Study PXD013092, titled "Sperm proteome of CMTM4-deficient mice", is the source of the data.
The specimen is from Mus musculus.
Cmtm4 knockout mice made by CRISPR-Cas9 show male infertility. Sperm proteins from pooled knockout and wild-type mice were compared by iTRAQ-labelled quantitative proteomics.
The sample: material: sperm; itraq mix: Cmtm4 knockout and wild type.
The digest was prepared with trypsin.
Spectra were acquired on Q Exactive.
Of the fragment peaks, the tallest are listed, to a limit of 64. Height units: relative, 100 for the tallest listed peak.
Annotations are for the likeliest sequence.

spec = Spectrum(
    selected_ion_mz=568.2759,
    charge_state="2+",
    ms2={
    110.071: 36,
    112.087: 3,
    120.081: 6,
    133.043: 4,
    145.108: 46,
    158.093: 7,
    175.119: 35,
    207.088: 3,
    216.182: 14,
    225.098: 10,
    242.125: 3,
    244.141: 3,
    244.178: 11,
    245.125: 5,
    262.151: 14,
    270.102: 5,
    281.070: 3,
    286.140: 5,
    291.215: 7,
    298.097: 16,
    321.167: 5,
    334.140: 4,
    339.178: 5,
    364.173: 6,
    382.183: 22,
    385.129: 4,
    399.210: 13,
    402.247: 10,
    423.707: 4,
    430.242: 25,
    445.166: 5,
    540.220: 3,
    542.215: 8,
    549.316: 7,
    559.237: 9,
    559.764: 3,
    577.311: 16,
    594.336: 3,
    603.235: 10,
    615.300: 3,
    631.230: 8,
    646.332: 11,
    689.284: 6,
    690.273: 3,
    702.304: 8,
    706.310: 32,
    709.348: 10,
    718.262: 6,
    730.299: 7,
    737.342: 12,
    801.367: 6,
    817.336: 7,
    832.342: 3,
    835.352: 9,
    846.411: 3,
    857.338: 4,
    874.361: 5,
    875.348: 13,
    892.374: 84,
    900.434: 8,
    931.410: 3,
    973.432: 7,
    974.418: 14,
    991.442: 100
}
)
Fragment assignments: 175.119 = y1+ +R, 262.151 = y2+ +S, 399.210 = y3+ +H, 559.237 = y4+ +C(+57.02), 706.310 = y5+ +F, 835.352 = y6+ +E, 892.374 = y7+ +G, 244.178 = b1+ +(+144.10)-V, 430.242 = b3+ +GE, 577.311 = b4+ +F, 737.342 = b5+ +C(+57.02), 158.093 = y1-NH3+, 244.141 = y2-H2O+, 245.125 = y2-NH3+, 382.183 = y3-NH3+, 542.215 = y4-NH3+, 689.284 = y5-NH3+, 817.336 = y6-H2O+, 874.361 = y7-H2O+, 875.348 = y7-NH3+, 216.182 = a1+, 402.247 = a3+, 549.316 = a4+, 709.348 = a5+, 559.764 = precursor-NH3++, 207.088 = internal HS-H2O, 225.098 = internal HS, 270.102 = internal C(+57.02)H-CO, 298.097 = internal C(+57.02)H, 334.140 = internal GEF, 385.129 = internal C(+57.02)HS, 445.166 = internal FC(+57.02)H, 110.071 = Imm-H, 112.087 = Imm-R-NH3, 120.081 = Imm-F, 133.043 = Imm-C(cam), 145.108 = intact tag
Leading candidate: (+144.10)-VGEFC(+57.02)HSR
ID confidence: firm, 99%
Competing matches: none
Modifications: an iTRAQ 4-plex tag on the N-terminus and carbamidomethylation on C5
Molecular formula: C45[13C]3H74N15[15N]O14S
Precursor error: +0.9 ppm
Share of listed intensity explained: 68%
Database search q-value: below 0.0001
From protein: Ubiquitin-like modifier-activating enzyme 1 (Uba1, Q02053)
Taxon: Mus musculus
Precursor neutral mass: 1134.537 Da
Order not fixed by the main ion series: none